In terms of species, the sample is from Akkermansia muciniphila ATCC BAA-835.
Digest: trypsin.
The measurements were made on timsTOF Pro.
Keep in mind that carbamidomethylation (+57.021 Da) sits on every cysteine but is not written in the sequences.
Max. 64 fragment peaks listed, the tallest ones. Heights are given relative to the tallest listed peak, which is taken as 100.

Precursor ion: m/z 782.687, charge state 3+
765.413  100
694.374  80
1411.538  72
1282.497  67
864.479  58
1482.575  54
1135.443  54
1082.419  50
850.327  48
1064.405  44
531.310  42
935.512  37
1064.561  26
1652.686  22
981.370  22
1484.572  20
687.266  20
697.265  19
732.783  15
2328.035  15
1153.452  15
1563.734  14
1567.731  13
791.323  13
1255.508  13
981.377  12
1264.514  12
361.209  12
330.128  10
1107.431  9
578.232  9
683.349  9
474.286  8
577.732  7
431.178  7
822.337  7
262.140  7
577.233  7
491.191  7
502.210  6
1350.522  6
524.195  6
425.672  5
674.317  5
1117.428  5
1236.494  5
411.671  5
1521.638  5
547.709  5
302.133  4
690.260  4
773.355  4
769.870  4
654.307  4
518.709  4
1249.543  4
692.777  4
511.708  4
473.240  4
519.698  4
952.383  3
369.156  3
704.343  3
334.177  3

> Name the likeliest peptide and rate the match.
DADRDNYMTAEEAVAYGLVDK - 99%

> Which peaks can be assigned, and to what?
* 262.140 = y2
* 302.133 = TAE internal
* 330.128 = AEE internal
* 334.177 = VAY internal
* 361.209 = y3
* 425.672 = b7^2
* 431.178 = TAEE internal
* 474.286 = y4
* 491.191 = b8^2
* 531.310 = y5
* 577.233 = b10^2
* 577.732 = b10^2 M+1
* 578.232 = b10^2 M+2
* 683.349 = y13^2
* 687.266 = b6
* 694.374 = y6
* 697.265 = b12-H2O^2
* 732.783 = b13-H2O^2
* 765.413 = y7
* 791.323 = b14^2
* 822.337 = a7
* 850.327 = b7
* 864.479 = y8
* 935.512 = y9
* 981.370 = b8
* 1064.405 = b9-H2O
* 1064.561 = y10
* 1082.419 = b9
* 1135.443 = b10-H2O
* 1153.452 = b10
* 1282.497 = b11
* 1411.538 = b12
* 1482.575 = b13
* 1652.686 = b15

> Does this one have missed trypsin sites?
Missed cleavages: 1; C-terminal to R4.

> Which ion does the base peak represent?
For m/z 765.413, the assignment is y7: the last 7 residues (AYGLVDK), charge 1+.

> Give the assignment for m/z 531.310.
The signal at m/z 531.310 is annotated y5: the last 5 residues (GLVDK), charge 1+.

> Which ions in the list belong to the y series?
y2, y3, y4, y5, y6, y7, y8, y9, y10 and y13.